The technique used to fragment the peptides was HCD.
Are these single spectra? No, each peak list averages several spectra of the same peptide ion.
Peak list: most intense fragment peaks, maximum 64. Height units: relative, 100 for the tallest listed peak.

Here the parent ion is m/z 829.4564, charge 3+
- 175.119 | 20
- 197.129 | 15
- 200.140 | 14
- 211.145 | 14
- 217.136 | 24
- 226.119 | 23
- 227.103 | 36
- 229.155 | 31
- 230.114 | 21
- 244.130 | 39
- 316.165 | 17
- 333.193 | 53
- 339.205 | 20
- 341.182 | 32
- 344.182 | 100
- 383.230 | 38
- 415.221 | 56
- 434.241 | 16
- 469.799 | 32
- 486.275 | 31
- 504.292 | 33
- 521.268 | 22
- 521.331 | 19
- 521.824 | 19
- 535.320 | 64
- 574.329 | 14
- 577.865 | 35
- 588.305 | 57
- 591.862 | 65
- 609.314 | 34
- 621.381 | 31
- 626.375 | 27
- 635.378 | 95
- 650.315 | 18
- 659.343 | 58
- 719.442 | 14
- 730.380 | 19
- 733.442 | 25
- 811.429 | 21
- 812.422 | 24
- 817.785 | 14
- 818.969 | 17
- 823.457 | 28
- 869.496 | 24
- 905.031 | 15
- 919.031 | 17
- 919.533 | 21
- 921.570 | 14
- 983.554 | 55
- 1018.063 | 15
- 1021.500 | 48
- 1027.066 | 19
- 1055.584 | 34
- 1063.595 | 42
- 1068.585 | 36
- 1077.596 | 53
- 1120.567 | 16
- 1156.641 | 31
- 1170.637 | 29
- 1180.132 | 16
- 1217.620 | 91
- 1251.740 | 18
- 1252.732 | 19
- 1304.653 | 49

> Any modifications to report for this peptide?
None.

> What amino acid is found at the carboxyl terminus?
Lysine, written K.

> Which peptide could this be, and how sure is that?
#1 RRVVVTGLGMLSPVGNTVESTWK - confident

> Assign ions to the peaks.
635.378 [b12++]; 1217.620 [y11]; 591.862 [b11++]; 535.320 [b10++]; 983.554 [b19++]; 333.193 [y2]; 1077.596 [b21++]; 1304.653 [y12]; 1021.500 [y9]; 1068.585 [b21-H2O++]; 609.314 [y11++]; 469.799 [b9++]; 341.182 [int SPVG]; 1170.637 [b22++]; 823.457 [parent-H2O+++]; 626.375 [b12-H2O++]; 733.442 [b14++]; 869.496 [b17++]; 521.268 [y4]; 919.533 [b18++ isotope]; 1252.732 [b12-NH3]; 1027.066 [b20++]; 1251.740 [b12-H2O]; 650.315 [y5]; 316.165 [y2-NH3]; 818.969 [b16++]; 919.031 [b18++]; 1120.567 [y10]; 434.241 [y3]; 197.129 [int PV]; 1018.063 [b20-H2O++]; 921.570 [b9-NH3]

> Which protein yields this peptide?
3-oxoacyl-[acyl-carrier-protein] synthase 2 (fabF, P0AAI5), residues 4 to 26.

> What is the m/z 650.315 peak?
It is y5 at m/z 650.315: the last 5 residues (ESTWK), charge 1+.

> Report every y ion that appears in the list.
y2, y3, y4, y5, y9, y10, y11 and y12.

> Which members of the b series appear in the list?
b9, b10, b11, b12, b14, b16, b17, b18, b19, b20, b21 and b22.